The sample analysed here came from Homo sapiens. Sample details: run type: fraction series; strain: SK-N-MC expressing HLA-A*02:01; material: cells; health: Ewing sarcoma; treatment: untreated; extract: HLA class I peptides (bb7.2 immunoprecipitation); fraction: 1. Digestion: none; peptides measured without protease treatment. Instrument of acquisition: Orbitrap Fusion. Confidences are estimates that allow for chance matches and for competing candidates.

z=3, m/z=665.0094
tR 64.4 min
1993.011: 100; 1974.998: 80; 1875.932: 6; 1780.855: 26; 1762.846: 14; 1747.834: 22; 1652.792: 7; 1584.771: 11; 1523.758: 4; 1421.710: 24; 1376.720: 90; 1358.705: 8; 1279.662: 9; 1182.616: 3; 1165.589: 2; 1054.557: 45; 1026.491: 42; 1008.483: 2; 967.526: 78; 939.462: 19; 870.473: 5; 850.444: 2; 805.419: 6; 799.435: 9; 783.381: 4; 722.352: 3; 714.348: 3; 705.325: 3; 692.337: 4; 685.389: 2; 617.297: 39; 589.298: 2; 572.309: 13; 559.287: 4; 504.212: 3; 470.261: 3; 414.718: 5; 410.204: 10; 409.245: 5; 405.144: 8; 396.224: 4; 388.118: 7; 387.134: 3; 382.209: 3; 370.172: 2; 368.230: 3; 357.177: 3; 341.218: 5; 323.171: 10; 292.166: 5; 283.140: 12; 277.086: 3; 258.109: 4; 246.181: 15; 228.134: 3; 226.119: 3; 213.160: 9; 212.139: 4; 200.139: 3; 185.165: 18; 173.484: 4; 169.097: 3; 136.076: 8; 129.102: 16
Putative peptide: IVQEM(ox)PPQSPANIYYKV, confident, 99%
Modifications: oxidation on M5; Precursor mass error: +1.9 ppm; Share of listed intensity explained: 84%; Bonds covered: 15 of 16; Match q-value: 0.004; Neutral mass: 1992.006 Da
Matched peaks: 136.076 [Y immonium], 169.097 [int(PA)], 185.165 [a2], 200.139 [int(VQ-28)], 213.160 [b2], 226.119 [int(PQ)], 228.134 [int(VQ)], 246.181 [y2], 258.109 [int(QE)], 277.086 [int(EM(ox))], 283.140 [int(PAN)], 292.166 [int(YK)], 323.171 [int(PPQ)], 341.218 [b3], 357.177 [int(VQE)], 370.172 [int(SPAN)], 387.134 [int(QEM(ox)-18)], 396.224 [int(PANI)], 405.144 [int(QEM(ox))], 409.245 [y3], 410.204 [int(PPQS)], 470.261 [b4], 504.212 [int(VQEM(ox))], 559.287 [int(PANIY)], 572.309 [y4], 589.298 [a5], 617.297 [b5], 685.389 [y5], 714.348 [b6], 722.352 [int(PANIYY)], 799.435 [y6], 870.473 [y7], 939.462 [b8], 967.526 [y8], 1008.483 [b9-18], 1026.491 [b9], 1054.557 [y9], 1165.589 [y10-17], 1182.616 [y10], 1279.662 [y11], 1358.705 [y12-18], 1376.720 [y12], 1421.710 [b13], 1523.758 [y13], 1584.771 [b14], 1652.792 [y14], 1747.834 [b15], 1762.846 [y15-18], 1780.855 [y15], 1875.932 [b16], 1993.011 [precursor]